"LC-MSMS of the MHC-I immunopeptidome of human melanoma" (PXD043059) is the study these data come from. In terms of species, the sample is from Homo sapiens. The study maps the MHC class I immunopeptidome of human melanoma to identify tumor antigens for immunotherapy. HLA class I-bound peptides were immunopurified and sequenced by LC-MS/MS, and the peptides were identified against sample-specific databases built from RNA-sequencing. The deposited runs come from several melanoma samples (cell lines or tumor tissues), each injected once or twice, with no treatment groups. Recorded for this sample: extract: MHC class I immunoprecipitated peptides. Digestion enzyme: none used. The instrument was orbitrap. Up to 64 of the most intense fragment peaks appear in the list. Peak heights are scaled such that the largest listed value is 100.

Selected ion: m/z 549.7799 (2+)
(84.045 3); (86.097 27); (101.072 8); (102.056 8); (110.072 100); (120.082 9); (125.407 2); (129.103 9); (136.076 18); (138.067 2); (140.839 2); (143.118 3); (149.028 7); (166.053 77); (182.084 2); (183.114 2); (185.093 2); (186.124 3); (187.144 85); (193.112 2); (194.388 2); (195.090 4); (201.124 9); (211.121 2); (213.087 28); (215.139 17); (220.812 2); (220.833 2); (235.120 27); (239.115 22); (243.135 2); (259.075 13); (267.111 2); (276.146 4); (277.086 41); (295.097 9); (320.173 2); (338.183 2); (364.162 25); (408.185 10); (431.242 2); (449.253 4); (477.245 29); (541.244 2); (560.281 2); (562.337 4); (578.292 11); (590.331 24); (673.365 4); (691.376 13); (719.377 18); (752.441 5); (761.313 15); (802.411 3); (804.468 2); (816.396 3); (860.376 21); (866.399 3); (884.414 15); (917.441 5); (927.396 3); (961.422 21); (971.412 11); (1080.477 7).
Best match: TLPHEILEM[Oxidation]
Conf.: high
Elemental formula: C48H79N11O16S; Precursor mass error: +2.3 ppm; Share of listed intensity explained: 71%; Protein: Eukaryotic initiation factor 4A-III (EIF4A3, P38919); Taxon: Homo sapiens; Observed mass: 1097.545 Da
Assigned peaks: 84.045: imm. E-H2O; 86.097: imm. L/I; 102.056: imm. E; 110.072: imm. H; 166.053: y1; 187.144: a2; 215.139: b2; 235.120: int PH; 239.115: int HE-CO; 243.135: int EI; 267.111: int HE; 277.086: y2-H2O; 295.097: y2; 364.162: int PHE; 408.185: y3; 431.242: b4-H2O; 449.253: b4; 477.245: int LPHE; 560.281: b5-H2O; 578.292: b5; 590.331: int PHEIL; 673.365: b6-H2O; 691.376: b6; 719.377: int PHEILE; 804.468: b7; 866.399: y7-H2O; 884.414: y7